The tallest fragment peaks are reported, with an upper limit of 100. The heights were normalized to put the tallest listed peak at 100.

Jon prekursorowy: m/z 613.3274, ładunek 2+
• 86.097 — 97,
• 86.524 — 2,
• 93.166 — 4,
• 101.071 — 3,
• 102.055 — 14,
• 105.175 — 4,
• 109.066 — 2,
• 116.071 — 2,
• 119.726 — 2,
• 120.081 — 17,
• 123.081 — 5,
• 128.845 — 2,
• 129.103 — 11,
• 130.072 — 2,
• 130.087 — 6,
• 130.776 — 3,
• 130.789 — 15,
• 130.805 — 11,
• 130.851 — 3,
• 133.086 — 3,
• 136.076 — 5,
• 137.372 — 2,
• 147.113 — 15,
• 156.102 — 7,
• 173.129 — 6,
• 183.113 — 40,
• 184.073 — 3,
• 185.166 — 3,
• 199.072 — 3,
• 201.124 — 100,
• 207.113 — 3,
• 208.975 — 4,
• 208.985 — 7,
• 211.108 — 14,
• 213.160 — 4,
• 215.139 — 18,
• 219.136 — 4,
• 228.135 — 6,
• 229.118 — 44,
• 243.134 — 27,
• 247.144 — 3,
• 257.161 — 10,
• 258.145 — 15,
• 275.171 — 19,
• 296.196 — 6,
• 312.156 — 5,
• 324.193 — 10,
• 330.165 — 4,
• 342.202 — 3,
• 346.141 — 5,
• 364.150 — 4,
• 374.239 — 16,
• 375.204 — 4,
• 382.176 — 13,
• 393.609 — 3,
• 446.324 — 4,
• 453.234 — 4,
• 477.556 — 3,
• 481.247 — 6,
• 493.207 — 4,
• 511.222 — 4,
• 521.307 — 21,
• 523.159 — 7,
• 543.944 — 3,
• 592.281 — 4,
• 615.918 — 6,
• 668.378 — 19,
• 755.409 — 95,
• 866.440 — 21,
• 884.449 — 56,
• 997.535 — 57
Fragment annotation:
* 147.113 = y(1)
* 275.171 = y(2)
* 374.239 = y(3)
* 521.307 = y(4)
* 668.378 = y(5)
* 755.409 = y(6)
* 884.449 = y(7)
* 997.535 = y(8)
* 229.118 = b(2)
* 342.202 = b(3)
* 129.103 = y(1)-H2O
* 130.087 = y(1)-NH3
* 257.161 = y(2)-H2O
* 258.145 = y(2)-NH3
* 866.440 = y(7)-H2O
* 211.108 = b(2)-H2O
* 324.193 = b(3)-H2O
* 453.234 = b(4)-H2O
* 102.055 = a(1)
* 201.124 = a(2)
* 185.166 = int(VL-CO)
* 213.160 = int(VL)
* 215.139 = int(LE-CO)
* 228.135 = int(VQ)
* 243.134 = int(LE)
* 247.144 = int(FV)
* 312.156 = int(LES-H2O)
* 330.165 = int(LES)
* 346.141 = int(ESF-H2O)
* 364.150 = int(ESF)
* 375.204 = int(FVQ)
* 382.176 = int(SFF)
* 481.247 = int(SFFV)
* 511.222 = int(ESFF)
* 86.097 = Imm-L/I
* 101.071 = Imm-Q
* 120.081 = Imm-F
Leading candidate: EVLESFFVQK
Posterior probability: 99%
Modified residues: none; Molecular formula: C58H88N12O17; Theoretical neutral mass: 1224.6390 Da; Matched intensity: 80%; Bond coverage: 8 of 9; Protein: Nucleosome-remodeling factor subunit BPTF (BPTF, Q12830); Residues: 3018-3027; Neutral mass: 1224.640 Da

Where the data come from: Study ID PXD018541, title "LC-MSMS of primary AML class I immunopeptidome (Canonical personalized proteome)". This sample is of Homo sapiens origin. Recorded for this sample: material: leukemic blasts; clinical group: acute myeloid leukemia; extract: MHC class I peptides. The peptides went into the measurement without being digested by a protease. Mass spectrometer used: Q Exactive HF.